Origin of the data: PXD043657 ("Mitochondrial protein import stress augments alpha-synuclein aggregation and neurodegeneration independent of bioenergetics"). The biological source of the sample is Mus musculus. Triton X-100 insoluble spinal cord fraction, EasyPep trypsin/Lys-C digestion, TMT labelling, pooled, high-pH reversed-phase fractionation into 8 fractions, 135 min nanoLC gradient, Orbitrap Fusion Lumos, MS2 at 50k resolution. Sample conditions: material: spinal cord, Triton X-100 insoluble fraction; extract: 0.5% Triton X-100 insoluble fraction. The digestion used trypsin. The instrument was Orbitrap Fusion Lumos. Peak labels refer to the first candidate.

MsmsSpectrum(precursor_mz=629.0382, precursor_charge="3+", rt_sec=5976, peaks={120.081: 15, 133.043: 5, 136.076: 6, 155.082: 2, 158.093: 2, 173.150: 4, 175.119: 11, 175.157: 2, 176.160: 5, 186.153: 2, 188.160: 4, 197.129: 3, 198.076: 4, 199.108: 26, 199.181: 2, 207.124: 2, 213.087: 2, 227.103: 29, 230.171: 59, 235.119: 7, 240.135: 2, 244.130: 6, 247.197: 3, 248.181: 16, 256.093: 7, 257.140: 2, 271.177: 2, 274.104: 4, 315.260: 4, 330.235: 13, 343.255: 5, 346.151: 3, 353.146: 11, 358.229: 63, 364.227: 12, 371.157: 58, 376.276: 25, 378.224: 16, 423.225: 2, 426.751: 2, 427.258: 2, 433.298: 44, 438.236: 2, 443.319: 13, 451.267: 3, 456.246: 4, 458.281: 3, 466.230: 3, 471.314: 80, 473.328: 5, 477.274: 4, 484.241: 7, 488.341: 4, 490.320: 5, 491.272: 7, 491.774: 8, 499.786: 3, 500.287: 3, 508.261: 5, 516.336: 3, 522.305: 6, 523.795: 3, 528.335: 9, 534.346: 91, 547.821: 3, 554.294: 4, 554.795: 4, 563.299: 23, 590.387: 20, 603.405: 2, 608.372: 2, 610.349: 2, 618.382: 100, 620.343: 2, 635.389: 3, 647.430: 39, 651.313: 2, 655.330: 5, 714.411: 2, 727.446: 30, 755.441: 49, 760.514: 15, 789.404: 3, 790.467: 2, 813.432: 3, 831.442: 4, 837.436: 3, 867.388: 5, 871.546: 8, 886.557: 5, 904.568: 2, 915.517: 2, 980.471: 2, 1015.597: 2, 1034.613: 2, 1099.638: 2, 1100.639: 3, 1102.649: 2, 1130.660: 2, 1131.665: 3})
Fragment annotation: no ion series assigned
First choice: no confident match